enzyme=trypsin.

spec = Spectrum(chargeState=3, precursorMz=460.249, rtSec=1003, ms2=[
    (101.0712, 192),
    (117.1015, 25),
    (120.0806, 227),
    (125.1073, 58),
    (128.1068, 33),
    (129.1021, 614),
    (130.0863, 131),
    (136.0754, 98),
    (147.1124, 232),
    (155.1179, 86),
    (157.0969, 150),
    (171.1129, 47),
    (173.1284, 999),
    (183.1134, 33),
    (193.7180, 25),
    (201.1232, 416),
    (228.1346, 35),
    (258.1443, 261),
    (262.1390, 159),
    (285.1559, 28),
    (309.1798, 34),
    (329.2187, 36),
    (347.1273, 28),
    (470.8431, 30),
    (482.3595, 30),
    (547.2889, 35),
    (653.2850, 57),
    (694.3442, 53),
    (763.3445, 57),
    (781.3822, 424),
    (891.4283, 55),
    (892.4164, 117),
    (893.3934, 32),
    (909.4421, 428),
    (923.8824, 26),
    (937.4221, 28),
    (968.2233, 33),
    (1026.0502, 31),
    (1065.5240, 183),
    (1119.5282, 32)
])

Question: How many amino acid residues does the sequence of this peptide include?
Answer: 12 residues in total.

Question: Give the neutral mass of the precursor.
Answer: By the relation M = (m/z − 1.00728) × 3, M is 1377.725 Da.

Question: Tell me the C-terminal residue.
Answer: Lysine (K)

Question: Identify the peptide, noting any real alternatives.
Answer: LSLGVQSFREDK
Posterior probability: 99%
Other possibilities: -

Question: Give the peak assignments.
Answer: {"y1 +K": 147.1124, "y2 +D": 262.1390, "y4 +RE": 547.2889, "y5 +F": 694.3442, "y6 +S": 781.3822, "y7 +Q": 909.4421, "y9 +GV": 1065.5240, "b2 +LS": 201.1232, "y1-H2O": 129.1021, "y1-NH3": 130.0863, "y7-H2O": 891.4283, "y7-NH3": 892.4164, "b2-H2O": 183.1134, "a2": 173.1284, "internal-GV": 157.0969, "internal-LG": 171.1129, "internal-VQ": 228.1346, "internal-SLG": 258.1443, "internal-GVQ": 285.1559, "immonium Q": 101.0712, "immonium F": 120.0806}

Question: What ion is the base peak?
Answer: The ion observed at m/z 173.1284 is a2. It represents the first 2 residues (LS), charge 1+, minus CO.

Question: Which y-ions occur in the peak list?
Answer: y1, y2, y4, y5, y6, y7 and y9.

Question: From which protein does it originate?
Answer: Heme chaperone HemW (EC547_05575, A0AB37UYU3, Helicobacter pylori), residues 120 to 131 (other genes whose proteins hold it: 34).